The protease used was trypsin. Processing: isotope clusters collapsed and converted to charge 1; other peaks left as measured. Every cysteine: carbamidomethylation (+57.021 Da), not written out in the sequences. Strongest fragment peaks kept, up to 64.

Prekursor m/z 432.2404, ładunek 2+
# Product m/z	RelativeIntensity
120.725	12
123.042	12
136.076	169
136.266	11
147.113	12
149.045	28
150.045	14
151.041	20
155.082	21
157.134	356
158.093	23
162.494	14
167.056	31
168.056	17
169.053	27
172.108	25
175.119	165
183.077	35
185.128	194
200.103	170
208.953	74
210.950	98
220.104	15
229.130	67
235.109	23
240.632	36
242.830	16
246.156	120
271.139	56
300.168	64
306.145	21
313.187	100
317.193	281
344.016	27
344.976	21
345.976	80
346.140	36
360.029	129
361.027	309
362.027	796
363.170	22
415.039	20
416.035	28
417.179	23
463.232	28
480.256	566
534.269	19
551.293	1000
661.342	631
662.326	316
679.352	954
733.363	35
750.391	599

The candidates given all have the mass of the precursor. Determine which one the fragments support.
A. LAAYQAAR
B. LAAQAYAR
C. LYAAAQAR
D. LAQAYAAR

D, which is LAQAYAAR. Matched ions (b and y): 6 for A, 7 for B, 3 for C and 10 for D.

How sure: secure
Peak identities: imm Y at 136.076, a(2) at 157.134, y(1)-17 at 158.093, int AQ-28 at 172.108, y(1) at 175.119, b(2) at 185.128, int AQ at 200.103, y(2)-17 at 229.130, int AY at 235.109, y(4)^2+ at 240.632, y(2) at 246.156, int AQA at 271.139, y(3)-17 at 300.168, int AYA at 306.145, b(3) at 313.187, y(3) at 317.193, y(4)-17 at 463.232, y(4) at 480.256, y(5)-17 at 534.269, y(5) at 551.293, y(6)-17 at 662.326, y(6) at 679.352, y(7)-17 at 733.363, y(7) at 750.391